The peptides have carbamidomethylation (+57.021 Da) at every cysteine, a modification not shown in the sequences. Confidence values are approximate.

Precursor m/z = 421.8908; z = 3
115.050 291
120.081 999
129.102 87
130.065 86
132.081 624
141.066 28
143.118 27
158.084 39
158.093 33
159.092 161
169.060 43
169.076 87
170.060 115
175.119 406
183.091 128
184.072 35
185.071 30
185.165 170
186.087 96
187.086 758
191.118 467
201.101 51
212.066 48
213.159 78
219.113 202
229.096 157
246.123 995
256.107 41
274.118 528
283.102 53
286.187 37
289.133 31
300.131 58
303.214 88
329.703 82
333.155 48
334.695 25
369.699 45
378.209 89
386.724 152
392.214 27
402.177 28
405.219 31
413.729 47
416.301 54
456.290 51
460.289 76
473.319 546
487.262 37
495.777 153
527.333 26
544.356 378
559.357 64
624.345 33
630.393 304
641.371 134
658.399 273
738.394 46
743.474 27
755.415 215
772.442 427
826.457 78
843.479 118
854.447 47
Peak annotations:
| m/z | ion |
|---|---|
| 175.119 | y1 |
| 303.214 | y2 |
| 416.301 | y3 |
| 473.319 | y4 |
| 544.356 | y5 |
| 658.399 | y6 |
| 329.703 | y6^2 |
| 772.442 | y7 |
| 386.724 | y7^2 |
| 843.479 | y8 |
| 495.777 | y9^2 |
| 274.118 | b2 |
| 158.093 | y1-17 |
| 286.187 | y2-17 |
| 456.290 | y4-17 |
| 527.333 | y5-17 |
| 641.371 | y6-17 |
| 755.415 | y7-17 |
| 378.209 | y7-17^2 |
| 826.457 | y8-17 |
| 413.729 | y8-17^2 |
| 487.262 | y9-17^2 |
| 256.107 | b2-18 |
| 246.123 | a2 |
| 186.087 | internal AN |
| 191.118 | internal FA-28 |
| 219.113 | internal FA |
| 300.131 | internal ANN |
| 333.155 | internal FAN |
| 120.081 | imm(F) |
| 159.092 | imm(W) |
Peptide: SWFANNAGLKR (99%)
Explained intensity: 65% | Protein's organism: Homo sapiens | Measured neutral mass: 1262.651 Da

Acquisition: The specimen is from Homo sapiens. Proteolytic enzyme: trypsin. Ions fragmented via HCD.